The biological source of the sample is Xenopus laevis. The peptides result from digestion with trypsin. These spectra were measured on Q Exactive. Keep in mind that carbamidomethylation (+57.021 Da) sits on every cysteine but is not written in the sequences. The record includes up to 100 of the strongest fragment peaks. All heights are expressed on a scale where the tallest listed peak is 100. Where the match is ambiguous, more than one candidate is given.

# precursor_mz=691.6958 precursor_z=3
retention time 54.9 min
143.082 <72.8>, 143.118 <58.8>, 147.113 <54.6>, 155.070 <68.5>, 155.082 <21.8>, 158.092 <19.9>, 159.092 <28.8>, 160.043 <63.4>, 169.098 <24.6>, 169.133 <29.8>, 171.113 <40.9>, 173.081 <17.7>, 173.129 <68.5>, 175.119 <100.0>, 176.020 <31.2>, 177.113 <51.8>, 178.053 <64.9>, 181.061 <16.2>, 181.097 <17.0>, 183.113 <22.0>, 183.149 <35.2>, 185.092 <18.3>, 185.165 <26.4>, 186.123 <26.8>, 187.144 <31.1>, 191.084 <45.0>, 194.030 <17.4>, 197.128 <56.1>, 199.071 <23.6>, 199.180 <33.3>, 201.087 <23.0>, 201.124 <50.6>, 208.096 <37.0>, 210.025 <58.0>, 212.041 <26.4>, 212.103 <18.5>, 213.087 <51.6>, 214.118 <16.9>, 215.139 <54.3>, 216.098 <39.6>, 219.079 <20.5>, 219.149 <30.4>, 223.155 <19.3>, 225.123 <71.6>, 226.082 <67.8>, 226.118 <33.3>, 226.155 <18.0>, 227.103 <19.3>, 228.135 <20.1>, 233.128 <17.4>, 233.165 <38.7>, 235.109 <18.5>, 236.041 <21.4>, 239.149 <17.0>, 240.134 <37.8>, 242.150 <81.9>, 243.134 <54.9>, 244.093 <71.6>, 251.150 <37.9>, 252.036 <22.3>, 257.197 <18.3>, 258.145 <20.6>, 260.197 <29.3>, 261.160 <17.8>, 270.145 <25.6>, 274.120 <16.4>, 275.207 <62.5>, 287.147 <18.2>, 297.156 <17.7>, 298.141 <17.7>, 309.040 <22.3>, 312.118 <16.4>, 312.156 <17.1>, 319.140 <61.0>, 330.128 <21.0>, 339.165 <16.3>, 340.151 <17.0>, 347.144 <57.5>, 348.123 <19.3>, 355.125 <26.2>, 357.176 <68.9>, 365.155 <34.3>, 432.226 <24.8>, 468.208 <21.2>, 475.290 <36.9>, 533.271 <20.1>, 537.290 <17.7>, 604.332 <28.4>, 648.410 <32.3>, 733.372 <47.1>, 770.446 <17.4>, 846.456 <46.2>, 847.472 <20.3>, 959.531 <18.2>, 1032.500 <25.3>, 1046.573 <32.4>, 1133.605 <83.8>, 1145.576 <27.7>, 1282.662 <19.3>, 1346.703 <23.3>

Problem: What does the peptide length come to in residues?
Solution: Length: 18 residues.

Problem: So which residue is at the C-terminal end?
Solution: Lysine (K)

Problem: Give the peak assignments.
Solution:
1133.605 y10
242.150 b2
225.123 b2-NH3
275.207 y2
147.113 y1
733.372 y6
846.456 y7
475.290 y4
1046.573 y9
604.332 y5
1346.703 y12
468.208 b4-NH3
257.197 y2-H2O
959.531 y8
339.165 b3-NH3

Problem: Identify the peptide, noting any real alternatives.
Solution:
1. LQNELENVSSLLEEAEKK (0.99)

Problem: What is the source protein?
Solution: Myosin, heavy chain 10, Non-muscle S homeolog isoform X1 (myh10.S, A0A1L8EN71), residues 1301 to 1318; number of other genes with the same peptide: 2.

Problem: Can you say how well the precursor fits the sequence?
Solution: Compared with the calculated m/z (691.6952), the error amounts to +0.9 ppm.